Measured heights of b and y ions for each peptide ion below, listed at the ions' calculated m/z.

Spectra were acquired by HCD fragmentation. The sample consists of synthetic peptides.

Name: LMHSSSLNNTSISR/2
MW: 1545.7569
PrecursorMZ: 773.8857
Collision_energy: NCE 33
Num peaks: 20
175.119 24 y1
245.132 5 b2
262.151 13 y2
375.235 18 y3
382.191 42 b3
462.267 6 y4
469.223 9 b4
563.315 5 y5
643.314 34 b12^2+
651.823 100 y12^2+
677.358 11 y6
717.344 15 y13^2+
756.371 26 b7
791.401 26 y7
904.485 16 y8
991.517 22 y9
1078.549 60 y10
1085.504 5 b10
1165.581 85 y11
1302.640 14 y12

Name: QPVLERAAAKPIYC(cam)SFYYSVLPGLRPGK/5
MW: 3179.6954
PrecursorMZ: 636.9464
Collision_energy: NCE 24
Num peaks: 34
147.113 1 y1
204.134 1 y2
226.119 1 b2
242.154 3 y7^3+
301.187 3 y3
341.882 1 y10^3+
362.727 78 y7^2+
396.236 6 y11^3+
419.269 19 y8^2+
450.591 4 y12^3+
457.288 2 y4
468.803 5 y9^2+
499.614 1 y13^3+
512.319 20 y10^2+
528.624 1 y14^3+
570.372 1 y5
593.851 29 y11^2+
611.322 3 b16^3+
627.394 7 y6
636.322 1 y16^3+
665.677 2 b17^3+
675.382 17 y12^2+
706.368 3 y18^3+
719.414 1 b13^2+
720.031 1 b18^3+
724.446 100 y7
748.917 3 y13^2+
749.042 2 b19^3+
792.433 9 y14^2+
837.531 6 y8
953.980 1 y16^2+
998.011 1 b17^2+
1010.522 1 y17^2+
1123.059 2 b19^2+

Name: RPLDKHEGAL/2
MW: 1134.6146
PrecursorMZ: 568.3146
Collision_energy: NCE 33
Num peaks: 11
132.102 8 y1
203.139 15 y2
438.738 31 b7^2+
467.249 28 b8^2+
482.272 74 b4
502.767 100 b9^2+
526.262 13 y5
610.367 31 b5
654.357 18 y6
747.426 30 b6
979.521 13 y9

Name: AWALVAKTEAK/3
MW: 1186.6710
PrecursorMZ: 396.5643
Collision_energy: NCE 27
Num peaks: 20
147.113 14 y1
218.150 31 y2
258.124 54 b2
288.671 2 y5^2+
324.190 6 y6^2+
329.161 6 b3
347.193 3 y3
373.724 40 y7^2+
430.266 29 y8^2+
448.240 18 y4
465.785 100 y9^2+
521.290 1 b10^2+
541.313 1 b5
558.824 26 y10^2+
576.335 18 y5
647.372 67 y6
746.441 65 y7
859.525 15 y8
930.562 7 y9
970.536 1 b9

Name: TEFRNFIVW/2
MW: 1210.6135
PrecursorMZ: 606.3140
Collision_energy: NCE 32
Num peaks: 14
205.097 79 y1
231.098 7 b2
304.166 40 y2
324.659 1 b5^2+
398.193 13 b6^2+
454.735 2 b7^2+
534.267 4 b4
648.310 9 b5
678.361 6 y5
795.378 62 b6
834.462 2 y6
908.462 100 b7
981.531 9 y7
1007.531 67 b8

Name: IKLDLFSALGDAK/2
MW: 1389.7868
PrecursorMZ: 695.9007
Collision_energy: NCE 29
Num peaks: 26
147.113 6 y1
218.150 24 y2
242.186 32 b2
333.177 3 y3
355.270 13 b3
390.198 12 y4
470.297 14 b4
503.282 10 y5
574.320 8 y6
575.311 1 y11^2+
583.381 7 b5
587.329 1 b11^2+
639.359 58 y12^2+
661.352 23 y7
730.450 6 b6
808.420 34 y8
817.482 2 b7
888.519 3 b8
921.504 21 y9
1001.603 4 b9
1036.531 46 y10
1058.625 1 b10
1149.615 100 y11
1173.651 10 b11
1244.688 2 b12
1277.710 2 y12

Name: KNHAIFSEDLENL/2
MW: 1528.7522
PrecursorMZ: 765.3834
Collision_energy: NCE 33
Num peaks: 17
132.102 19 y1
246.145 47 y2
375.187 3 y3
380.204 15 b3
451.241 31 b4
464.238 13 b8^2+
521.751 100 b9^2+
564.325 66 b5
578.293 26 b10^2+
642.815 20 b11^2+
701.336 5 y12^2+
711.394 32 b6
798.426 8 b7
927.468 13 b8
1042.495 54 b9
1155.579 22 b10
1284.622 18 b11

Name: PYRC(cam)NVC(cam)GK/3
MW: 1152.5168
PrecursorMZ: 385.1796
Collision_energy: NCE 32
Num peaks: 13
147.113 22 y1
204.134 42 y2
261.123 4 b2
346.153 23 b5^2+
364.165 42 y3
395.687 6 b6^2+
447.208 17 y7^2+
463.233 6 y4
528.739 100 y8^2+
577.255 5 b4
691.298 22 b5
737.307 9 y6
790.366 10 b6